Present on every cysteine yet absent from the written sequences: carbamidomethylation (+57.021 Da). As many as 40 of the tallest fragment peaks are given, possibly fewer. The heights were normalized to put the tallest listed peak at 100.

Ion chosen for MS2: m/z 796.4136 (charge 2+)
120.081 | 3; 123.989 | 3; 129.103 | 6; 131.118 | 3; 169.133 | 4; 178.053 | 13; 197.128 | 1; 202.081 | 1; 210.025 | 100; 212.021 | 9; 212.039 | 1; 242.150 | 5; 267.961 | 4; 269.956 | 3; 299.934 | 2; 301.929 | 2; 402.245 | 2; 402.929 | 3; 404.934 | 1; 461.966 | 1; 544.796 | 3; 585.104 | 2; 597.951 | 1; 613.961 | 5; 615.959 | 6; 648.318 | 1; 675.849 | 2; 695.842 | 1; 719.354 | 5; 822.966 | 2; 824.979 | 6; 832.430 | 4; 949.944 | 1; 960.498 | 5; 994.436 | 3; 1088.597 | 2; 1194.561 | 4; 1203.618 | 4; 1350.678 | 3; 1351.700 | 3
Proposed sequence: LQFDKQLAMDNIR [0.99]
Mods: none | Calculated monoisotopic mass: 1590.8188 Da | Explained intensity: 16% | Bond coverage: 8 of 12 | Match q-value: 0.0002 | Observed mass: 1590.813 Da
Ion assignments: F immonium 120.081, b2 242.150, y3 402.245, y9++ 544.796, y5 648.318, y11++ 675.849, y6 719.354, y7 832.430, y8 960.498, y9 1088.597, y10 1203.618, y11 1350.678

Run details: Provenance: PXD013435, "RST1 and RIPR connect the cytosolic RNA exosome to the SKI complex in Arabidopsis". Taxon: Arabidopsis thaliana. Sample conditions: strain: Col-0; material: flower buds. The sample was digested using trypsin. Instrument | Q Exactive.